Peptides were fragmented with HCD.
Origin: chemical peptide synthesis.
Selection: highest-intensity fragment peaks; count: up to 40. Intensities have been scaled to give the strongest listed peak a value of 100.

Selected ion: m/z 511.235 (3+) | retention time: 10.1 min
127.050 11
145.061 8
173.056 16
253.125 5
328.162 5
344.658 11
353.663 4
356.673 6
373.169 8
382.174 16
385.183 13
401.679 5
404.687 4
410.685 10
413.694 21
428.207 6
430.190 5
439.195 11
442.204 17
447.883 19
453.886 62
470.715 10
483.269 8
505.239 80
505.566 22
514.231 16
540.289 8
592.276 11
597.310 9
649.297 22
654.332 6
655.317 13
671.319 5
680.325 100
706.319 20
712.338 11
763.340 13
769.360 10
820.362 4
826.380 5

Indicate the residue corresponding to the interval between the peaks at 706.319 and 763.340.
For a gap of 57.021, the match is glycine (G), with residue mass 57.021.

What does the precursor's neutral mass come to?
By the relation M = (m/z − 1.00728) × 3, M is 1530.683 Da.

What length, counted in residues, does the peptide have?
It has 17 residues.

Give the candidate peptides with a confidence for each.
{"GDPRTGAGGGGGSPC[Carbamidomethyl]TK": 0.99}

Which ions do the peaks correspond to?
y15 2+ = 680.33; y4 = 505.24; y15 3+ = 453.89; y6 = 649.30; b10 2+ = 413.69; y7 = 706.32; b11 2+ = 442.20; b13 2+ = 514.23; y8 2+ = 382.17; b2 = 173.06; b9 2+ = 385.18; b7 = 655.32; y8 = 763.34; y5 = 592.28; b8 = 712.34; y7-H2O 2+ = 344.66; y10 2+ = 439.20; b9 = 769.36; y9 2+ = 410.69; b12 2+ = 470.72; int. PRTGA = 483.27; int. PRTGAG = 540.29; y8-H2O 2+ = 373.17; a2 = 145.06; b8 2+ = 356.67; y4 2+ = 253.13; y9-H2O 2+ = 401.68; b7 2+ = 328.16; b10 = 826.38; y10-H2O 2+ = 430.19; y15-H2O 2+ = 671.32; y9 = 820.36; y7 2+ = 353.66; b10-H2O 2+ = 404.69